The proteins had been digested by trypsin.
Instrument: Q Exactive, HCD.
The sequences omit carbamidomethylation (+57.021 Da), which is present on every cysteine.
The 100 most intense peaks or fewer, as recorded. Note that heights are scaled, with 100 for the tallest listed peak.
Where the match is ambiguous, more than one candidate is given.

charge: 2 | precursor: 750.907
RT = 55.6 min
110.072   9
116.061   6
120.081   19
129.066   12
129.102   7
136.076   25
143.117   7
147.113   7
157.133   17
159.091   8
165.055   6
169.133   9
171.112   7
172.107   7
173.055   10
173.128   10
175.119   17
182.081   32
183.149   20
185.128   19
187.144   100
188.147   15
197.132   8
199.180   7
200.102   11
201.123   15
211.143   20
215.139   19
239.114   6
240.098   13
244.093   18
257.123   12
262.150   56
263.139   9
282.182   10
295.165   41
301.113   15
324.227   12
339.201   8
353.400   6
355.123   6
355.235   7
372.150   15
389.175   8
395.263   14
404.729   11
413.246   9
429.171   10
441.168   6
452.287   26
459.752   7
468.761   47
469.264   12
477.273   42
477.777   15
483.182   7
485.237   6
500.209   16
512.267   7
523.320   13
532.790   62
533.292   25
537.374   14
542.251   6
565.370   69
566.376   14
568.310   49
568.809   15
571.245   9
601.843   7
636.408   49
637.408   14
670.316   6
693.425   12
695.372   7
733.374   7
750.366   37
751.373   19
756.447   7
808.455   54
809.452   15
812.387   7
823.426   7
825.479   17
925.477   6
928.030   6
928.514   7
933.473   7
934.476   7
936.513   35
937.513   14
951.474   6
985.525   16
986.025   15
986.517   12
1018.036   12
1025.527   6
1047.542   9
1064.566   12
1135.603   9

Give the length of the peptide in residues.
A total of 15 residues.

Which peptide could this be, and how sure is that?
IPIAGIAGDQQAALY, 0.98

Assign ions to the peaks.
182.081 is y1 +Y; 295.165 is y2 +L; 211.143 is b2 +IP; 324.227 is b3 +I; 395.263 is b4 +A; 452.287 is b5 +G; 565.370 is b6 +I; 636.408 is b7 +A; 693.425 is b8 +G; 808.455 is b9 +D; 936.513 is b10 +Q; 1064.566 is b11 +Q; 1135.603 is b12 +A; 1047.542 is b11-NH3; 183.149 is a2; 537.374 is a6; 244.093 is int AGD; 282.182 is int PIA; 301.113 is int GDQ; 339.201 is int PIAG; 355.235 is int IAGI; 372.150 is int DQQ; 429.171 is int GDQQ; 523.320 is int PIAGIA; 136.076 is immonium Y; 566.376 is b6 isotope; 637.408 is b7 isotope; 809.452 is b9 isotope; 937.513 is b10 isotope